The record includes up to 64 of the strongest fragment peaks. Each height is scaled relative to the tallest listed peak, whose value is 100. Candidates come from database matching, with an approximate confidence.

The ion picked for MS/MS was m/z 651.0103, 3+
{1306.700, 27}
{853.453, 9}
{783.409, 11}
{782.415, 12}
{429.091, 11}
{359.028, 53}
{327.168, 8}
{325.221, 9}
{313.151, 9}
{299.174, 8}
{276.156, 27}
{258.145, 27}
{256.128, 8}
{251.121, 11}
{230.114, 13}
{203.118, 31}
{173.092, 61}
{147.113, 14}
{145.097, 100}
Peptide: TATASAAAPVKEAPYFVEK
Match confidence: probable
Formula: C89H139N21O28
Theoretical neutral mass: 1950.0098 Da
Error: -0.4 ppm
Intensity explained: 70%
Bonds covered: 6 of 18
Species: Caulobacter vibrioides
Observed mass: 1950.009 Da
Termini: one end was not made by the enzyme
Ions assigned: 147.113 -> y1, 276.156 -> y2, 782.415 -> y6, 853.453 -> y7, 1306.700 -> y11, 173.092 -> b2, 258.145 -> y2-H2O, 256.128 -> b3-H2O, 327.168 -> b4-H2O, 145.097 -> a2, 230.114 -> int(ASA), 325.221 -> int(PVK)

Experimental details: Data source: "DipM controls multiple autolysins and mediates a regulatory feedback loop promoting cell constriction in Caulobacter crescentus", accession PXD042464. Biological source: Caulobacter vibrioides. Conditions of this sample: strain: NA1000 derivative; material: cells; extract: anti-FLAG co-immunoprecipitation after formaldehyde crosslinking. Proteins were cut into peptides with trypsin. Fragment spectra were generated by HCD and measured on Q Exactive Plus.